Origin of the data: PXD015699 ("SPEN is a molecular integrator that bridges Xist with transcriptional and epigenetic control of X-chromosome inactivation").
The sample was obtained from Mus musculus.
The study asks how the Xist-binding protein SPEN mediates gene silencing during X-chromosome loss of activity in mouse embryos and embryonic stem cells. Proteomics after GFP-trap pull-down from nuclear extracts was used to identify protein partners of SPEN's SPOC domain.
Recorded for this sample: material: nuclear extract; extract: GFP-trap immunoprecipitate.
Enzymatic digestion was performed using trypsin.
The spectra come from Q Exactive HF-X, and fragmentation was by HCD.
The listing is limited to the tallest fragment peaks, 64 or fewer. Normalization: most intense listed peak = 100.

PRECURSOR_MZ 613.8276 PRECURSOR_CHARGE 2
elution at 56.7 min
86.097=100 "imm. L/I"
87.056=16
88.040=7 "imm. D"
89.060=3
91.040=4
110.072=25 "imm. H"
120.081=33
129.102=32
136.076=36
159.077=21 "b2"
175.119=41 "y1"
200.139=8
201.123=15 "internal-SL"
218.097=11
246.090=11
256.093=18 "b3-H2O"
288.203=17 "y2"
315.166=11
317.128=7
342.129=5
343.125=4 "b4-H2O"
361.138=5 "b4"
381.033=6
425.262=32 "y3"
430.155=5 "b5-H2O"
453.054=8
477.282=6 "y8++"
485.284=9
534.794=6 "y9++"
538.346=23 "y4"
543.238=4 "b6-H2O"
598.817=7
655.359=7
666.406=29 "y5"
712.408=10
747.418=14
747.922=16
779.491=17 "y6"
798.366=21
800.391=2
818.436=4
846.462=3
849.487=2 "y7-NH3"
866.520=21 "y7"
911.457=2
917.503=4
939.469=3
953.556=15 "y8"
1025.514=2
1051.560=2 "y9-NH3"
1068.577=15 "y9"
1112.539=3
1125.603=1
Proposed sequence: GTDSSLQIHLR (almost certain, 99%)
Calculated monoisotopic mass: 1225.6415 Da
Bond coverage: 9 of 10
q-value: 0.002
Protein: Sal-like protein 4 (Sall4, Q8BX22)
Protein's organism: Mus musculus
Neutral mass: 1225.641 Da
Cleavage: one end was not made by the enzyme
Order not fixed by the main ion series: G1-T2